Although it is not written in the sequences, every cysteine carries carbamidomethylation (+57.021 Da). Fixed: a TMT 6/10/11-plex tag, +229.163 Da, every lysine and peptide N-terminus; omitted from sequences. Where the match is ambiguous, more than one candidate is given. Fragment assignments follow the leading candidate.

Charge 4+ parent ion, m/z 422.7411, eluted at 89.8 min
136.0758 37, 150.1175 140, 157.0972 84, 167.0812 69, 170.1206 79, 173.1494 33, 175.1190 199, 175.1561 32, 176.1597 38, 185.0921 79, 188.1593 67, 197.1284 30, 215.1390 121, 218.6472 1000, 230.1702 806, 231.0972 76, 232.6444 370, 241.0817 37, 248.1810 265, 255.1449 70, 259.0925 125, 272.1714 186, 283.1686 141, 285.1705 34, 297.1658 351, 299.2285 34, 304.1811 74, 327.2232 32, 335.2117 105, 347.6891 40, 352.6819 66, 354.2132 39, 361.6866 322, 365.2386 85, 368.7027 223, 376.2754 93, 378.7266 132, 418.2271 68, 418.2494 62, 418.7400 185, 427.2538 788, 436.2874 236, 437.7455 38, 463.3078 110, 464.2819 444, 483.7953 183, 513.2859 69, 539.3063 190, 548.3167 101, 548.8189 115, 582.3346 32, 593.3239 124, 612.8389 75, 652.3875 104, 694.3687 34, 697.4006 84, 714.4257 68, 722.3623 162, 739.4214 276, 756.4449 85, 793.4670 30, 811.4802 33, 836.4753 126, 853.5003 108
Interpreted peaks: 175.12 = y1, 272.17 = y2, 335.21 = y5^2, 756.44 = y6, 378.73 = y6^2, 853.50 = y7, 427.25 = y7^2, 285.17 = y7^3, 483.80 = y8^2, 548.32 = y9^2, 612.84 = y10^2, 327.22 = b1, 464.28 = b2, 232.64 = b2^2, 593.32 = b3, 297.17 = b3^2, 722.36 = b4, 361.69 = b4^2, 418.23 = b5^2, 255.14 = y2-17, 539.31 = y4-17, 652.39 = y5-17, 739.42 = y6-17, 836.48 = y7-17, 418.25 = y7-18^2, 418.74 = y7-17^2, 352.68 = b4-18^2, 299.23 = a1, 436.29 = a2, 694.37 = a4, 157.10 = internal PS-28, 167.08 = internal PS-18, 185.09 = internal PS, 231.10 = internal EE-28, 241.08 = internal EE-18, 259.09 = internal EE, 582.33 = internal PSLQR, 230.17 = whole tag, 548.82 = y9^2 isotope
Interpretation: PHEELPSLQRPR
Certainty: 99%
Chemical formula: C71[13C]4H123N22[15N]O21
Theoretical neutral mass: 1686.9368 Da
Precursor error: -0.9 ppm
Cleavages seen: 9 of 11
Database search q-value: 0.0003
Source protein: Ras GTPase-activating-like protein IQGAP2 (IQGAP2, Q13576)
Residues: 2-13
Organism: Homo sapiens

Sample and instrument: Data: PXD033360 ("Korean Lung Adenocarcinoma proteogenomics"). Organism of origin: Homo sapiens. The sample: material: lung tissue; clinical group: never-smoker lung adenocarcinoma without EGFR or ALK alteration; extract: tryptic peptides, high-pH reversed-phase fraction, global proteome; fraction: 5. enzyme=trypsin. Acquired on Q Exactive with HCD.